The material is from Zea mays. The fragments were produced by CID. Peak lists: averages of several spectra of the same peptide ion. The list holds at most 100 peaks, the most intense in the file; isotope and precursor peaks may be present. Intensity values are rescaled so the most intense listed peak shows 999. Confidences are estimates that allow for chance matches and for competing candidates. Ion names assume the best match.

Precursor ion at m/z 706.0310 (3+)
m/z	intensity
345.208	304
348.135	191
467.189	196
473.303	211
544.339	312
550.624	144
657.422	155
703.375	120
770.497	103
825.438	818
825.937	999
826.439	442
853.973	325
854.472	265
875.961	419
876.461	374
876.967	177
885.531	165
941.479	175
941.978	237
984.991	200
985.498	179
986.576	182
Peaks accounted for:
345.208: y3
348.135: b3-H2O
467.189: b4
473.303: y4
544.339: y5
657.422: y6
703.375: y12++
770.497: y7
825.438: y14++
825.937: y14++ iso1
826.439: y14++ iso2
875.961: y15++
876.461: y15++ iso1
876.967: y15++ iso2
885.531: y8
941.479: y16++
941.978: y16++ iso1
984.991: y17++
985.498: y17++ iso1
986.576: y9
Interpretation: FSMTPFQQYTDLLAKPTK, probability 0.99
PTMs: none | Elemental formula: C98H150N22O28S | Calculated monoisotopic mass: 2115.0711 Da | Bond coverage: 12 of 17